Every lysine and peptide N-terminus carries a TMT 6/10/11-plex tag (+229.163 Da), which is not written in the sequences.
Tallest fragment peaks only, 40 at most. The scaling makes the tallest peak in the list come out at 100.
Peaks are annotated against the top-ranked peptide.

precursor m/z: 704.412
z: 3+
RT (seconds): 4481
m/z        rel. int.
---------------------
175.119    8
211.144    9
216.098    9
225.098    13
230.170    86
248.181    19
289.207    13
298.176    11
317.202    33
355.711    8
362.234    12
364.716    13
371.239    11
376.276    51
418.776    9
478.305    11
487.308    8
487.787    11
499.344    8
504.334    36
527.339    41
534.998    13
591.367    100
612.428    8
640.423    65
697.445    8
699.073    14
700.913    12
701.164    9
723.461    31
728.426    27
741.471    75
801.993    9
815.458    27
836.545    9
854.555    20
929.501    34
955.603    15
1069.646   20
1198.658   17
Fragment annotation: y1 +K at 376.276, y2 +Q at 504.334, y3 +S at 591.367, y4 +H at 728.426, y4 2+ at 364.716, y5 +S at 815.458, y6 +N at 929.501, b1 +S at 317.202, b3 +PL at 527.339, b4 +L at 640.423, b5 +T at 741.471, b6 +I at 854.555, b7 +T at 955.603, b8 +N at 1069.646, y2-NH3 at 487.308, y4-H2O 2+ at 355.711, b5-H2O at 723.461, b6-H2O at 836.545, a1 at 289.207, a3 at 499.344, a4 at 612.428, int(PL) at 211.144, int(TN) at 216.098, int(SH) at 225.098, intact tag at 230.170
ID: SPLLTITNINSHSQK
Confidence: 99%
Modified residues: only the fixed ones
Chemical formula: C87[13C]8H161N23[15N]2O28
Calculated monoisotopic mass: 2110.2152 Da
Explained intensity: 82%
Precursor neutral mass: 2110.214 Da
Order not shown by the fragments: P2-L3

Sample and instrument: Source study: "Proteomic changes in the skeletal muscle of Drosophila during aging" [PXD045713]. Derived from Drosophila melanogaster. Protein digestion was performed with trypsin. How were the spectra acquired? On Orbitrap Fusion, using HCD.